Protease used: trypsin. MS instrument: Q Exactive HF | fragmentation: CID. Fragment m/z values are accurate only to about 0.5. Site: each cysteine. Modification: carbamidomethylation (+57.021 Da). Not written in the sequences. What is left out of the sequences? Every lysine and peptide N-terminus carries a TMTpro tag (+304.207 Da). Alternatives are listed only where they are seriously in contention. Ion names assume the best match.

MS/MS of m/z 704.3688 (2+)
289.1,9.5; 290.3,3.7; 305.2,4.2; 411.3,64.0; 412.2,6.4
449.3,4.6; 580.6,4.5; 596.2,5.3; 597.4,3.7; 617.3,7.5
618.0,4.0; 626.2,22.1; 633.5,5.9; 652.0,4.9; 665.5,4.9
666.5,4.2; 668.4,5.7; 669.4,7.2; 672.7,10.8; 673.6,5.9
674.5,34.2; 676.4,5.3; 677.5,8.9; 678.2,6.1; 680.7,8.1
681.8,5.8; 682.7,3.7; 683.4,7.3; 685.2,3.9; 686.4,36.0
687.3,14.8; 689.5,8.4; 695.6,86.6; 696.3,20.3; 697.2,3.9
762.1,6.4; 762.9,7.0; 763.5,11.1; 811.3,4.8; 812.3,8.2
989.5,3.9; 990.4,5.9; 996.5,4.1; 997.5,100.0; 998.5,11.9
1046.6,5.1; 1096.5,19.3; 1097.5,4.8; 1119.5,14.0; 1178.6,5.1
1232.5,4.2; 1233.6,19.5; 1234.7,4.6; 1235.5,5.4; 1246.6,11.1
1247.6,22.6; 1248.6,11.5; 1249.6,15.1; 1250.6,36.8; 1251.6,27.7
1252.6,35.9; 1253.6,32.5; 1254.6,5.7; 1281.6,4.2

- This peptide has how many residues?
  10 residues.

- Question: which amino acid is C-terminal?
  R, arginine.

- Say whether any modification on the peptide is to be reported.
  No reportable modification.

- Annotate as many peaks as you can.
  997.5	b_7
695.6	precursor-18^2+
411.3	y_3
696.3	precursor-17^2+
1233.6	b_9
1096.5	b_8
998.5	b_7 13C
812.3	y_7
683.4	b_4
412.2	y_3 13C
596.2	b_3
1046.6	y_9
665.5	b_4-18
811.3	b_5
1097.5	b_8 13C
1234.7	b_9 13C
449.3	b_2

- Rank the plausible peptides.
  GSFSQADVHR
Assignment confidence: confident, 99%